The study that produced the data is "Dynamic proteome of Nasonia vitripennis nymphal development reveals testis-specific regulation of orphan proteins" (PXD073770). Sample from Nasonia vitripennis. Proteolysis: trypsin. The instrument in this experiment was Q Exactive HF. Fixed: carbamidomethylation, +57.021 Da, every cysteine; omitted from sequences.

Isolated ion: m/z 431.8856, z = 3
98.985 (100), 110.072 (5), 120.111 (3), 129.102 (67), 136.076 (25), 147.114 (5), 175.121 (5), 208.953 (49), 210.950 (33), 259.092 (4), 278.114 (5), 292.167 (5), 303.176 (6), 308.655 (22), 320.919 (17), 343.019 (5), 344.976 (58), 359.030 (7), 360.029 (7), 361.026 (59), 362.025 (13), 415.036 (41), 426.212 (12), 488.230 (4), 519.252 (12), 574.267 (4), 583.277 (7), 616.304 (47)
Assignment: KEEYKPSEQR
Confidence: near certain
Mods: none; Formula: C55H88N16O20; Calculated monoisotopic mass: 1292.6361 Da; Error: -0.9 ppm; Matched intensity: 22%; Observed mass: 1292.635 Da; Stretches of unproven order: E2-K5, S7-E8
Fragment ions:
immonium Y 136.076
y1 175.121
y2 303.176
y5 2+ 308.655
prec-NH3 3+ 426.212
y4 519.252
y9-H2O 2+ 574.267
y9 2+ 583.277
y5 616.304